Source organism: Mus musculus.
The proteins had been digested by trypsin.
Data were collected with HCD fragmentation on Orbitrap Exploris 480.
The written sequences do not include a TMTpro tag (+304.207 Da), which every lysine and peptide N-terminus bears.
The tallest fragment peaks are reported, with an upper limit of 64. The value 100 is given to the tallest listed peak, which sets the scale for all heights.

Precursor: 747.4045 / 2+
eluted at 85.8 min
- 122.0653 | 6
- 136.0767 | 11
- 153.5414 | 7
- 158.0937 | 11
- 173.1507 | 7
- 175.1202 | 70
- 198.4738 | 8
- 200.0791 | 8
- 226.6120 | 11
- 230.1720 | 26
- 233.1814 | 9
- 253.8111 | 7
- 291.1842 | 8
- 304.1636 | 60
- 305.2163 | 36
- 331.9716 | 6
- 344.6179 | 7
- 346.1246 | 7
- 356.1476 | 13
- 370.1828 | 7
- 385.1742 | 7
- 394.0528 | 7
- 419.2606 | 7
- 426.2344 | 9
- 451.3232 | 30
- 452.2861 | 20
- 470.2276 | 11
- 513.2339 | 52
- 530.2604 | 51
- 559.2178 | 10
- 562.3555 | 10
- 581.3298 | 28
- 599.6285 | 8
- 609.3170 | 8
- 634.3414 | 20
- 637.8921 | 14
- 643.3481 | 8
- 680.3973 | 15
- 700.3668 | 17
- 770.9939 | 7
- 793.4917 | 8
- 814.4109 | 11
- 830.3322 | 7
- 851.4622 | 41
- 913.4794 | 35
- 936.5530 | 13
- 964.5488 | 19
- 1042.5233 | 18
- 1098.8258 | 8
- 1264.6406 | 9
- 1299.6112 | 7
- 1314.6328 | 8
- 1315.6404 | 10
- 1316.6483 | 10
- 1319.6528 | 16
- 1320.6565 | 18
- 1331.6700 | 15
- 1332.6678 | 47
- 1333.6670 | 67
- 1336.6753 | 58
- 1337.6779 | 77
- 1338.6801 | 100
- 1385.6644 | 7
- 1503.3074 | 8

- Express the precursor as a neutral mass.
  Applying (m/z − 1.00728) × 2 yields 1492.794 Da.

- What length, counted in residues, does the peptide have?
  Residues: 10.

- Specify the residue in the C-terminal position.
  That is arginine (R).

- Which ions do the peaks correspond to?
  - 175.1202: y1
- 304.1636: y2
- 530.2604: y4
- 643.3481: y5
- 700.3668: y6
- 814.4109: y7
- 913.4794: y8
- 1042.5233: y9
- 452.2861: b1
- 581.3298: b2
- 680.3973: b3
- 851.4622: b5
- 964.5488: b6
- 158.0937: y1-NH3
- 513.2339: y4-NH3
- 936.5530: a6
- 356.1476: int(PEE)
- 305.2163: whole tag

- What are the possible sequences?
    FEVNGIPEER (99%)

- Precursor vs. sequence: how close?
  Theory gives m/z 747.3996; the error is then +6.6 ppm.